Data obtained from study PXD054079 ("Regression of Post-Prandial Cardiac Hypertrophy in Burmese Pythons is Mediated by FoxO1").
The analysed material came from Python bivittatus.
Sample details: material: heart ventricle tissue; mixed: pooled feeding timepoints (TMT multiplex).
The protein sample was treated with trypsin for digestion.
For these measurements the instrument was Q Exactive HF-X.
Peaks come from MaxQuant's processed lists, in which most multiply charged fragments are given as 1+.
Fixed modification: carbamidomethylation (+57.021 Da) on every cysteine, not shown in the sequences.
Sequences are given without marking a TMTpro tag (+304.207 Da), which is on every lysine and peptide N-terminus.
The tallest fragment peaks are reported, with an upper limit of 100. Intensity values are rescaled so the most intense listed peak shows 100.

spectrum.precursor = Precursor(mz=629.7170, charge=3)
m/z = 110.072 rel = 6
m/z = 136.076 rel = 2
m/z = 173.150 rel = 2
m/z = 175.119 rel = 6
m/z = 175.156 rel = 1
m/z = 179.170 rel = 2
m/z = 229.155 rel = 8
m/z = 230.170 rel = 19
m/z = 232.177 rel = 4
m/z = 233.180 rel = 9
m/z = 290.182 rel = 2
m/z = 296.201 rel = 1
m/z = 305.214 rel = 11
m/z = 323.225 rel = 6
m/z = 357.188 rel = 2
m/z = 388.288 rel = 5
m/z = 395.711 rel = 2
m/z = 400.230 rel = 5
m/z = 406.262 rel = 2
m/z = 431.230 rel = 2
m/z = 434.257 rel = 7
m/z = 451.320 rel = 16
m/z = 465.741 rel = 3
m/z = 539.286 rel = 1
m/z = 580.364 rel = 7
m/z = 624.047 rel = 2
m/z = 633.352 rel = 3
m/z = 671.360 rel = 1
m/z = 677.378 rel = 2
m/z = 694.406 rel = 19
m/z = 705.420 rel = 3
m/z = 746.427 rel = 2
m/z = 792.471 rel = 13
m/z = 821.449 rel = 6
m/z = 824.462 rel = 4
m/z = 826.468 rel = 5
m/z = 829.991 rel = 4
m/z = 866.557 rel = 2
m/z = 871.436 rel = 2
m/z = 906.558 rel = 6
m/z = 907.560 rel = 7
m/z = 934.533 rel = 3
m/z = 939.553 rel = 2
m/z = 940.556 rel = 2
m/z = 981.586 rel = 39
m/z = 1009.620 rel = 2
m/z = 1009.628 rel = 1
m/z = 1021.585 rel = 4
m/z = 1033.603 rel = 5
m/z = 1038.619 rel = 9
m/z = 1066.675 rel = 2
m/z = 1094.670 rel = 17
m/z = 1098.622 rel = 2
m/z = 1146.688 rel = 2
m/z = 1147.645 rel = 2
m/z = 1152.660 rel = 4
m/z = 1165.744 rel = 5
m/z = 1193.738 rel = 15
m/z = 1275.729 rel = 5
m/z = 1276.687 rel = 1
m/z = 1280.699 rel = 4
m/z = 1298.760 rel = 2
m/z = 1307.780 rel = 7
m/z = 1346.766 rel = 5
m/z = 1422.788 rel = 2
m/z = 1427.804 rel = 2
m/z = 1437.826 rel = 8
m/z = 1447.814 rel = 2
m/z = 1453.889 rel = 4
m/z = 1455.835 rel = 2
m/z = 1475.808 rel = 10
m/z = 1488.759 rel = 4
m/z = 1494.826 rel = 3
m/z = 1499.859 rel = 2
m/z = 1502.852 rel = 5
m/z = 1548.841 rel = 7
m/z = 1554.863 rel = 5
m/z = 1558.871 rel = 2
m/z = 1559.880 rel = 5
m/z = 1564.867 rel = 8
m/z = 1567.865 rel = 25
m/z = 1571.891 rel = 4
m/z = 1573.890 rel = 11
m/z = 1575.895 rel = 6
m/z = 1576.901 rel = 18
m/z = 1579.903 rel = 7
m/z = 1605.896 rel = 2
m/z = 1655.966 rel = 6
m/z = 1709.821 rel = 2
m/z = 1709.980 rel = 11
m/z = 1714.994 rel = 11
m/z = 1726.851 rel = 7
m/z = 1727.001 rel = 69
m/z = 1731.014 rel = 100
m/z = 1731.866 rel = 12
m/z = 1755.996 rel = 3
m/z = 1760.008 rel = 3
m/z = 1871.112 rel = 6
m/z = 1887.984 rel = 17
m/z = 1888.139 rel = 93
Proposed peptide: EKDLVNEK
Conf.: near certain
Competing matches: none found
PTMs: only the fixed ones
Theoretical neutral mass: 1886.1295 Da
Precursor error: -0.2 ppm
Bond coverage: 7 of 7
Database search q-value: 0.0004
Protein's organism: Python bivittatus
Order not shown by the fragments: none
What each peak is: 451.32 (y1 +K) | 580.36 (y2 +E) | 694.41 (y3 +N) | 906.56 (y5 +LV) | 1021.59 (y6 +D) | 1453.89 (y7 +K) | 434.26 (b1 +E) | 866.56 (b2 +K) | 981.59 (b3 +D) | 1094.67 (b4 +L) | 1193.74 (b5 +V) | 1307.78 (b6 +N) | 677.38 (y3-NH3) | 406.26 (a1) | 1066.68 (a4) | 1165.74 (a5) | 624.05 (parent-NH3^3+) | 305.21 (whole tag)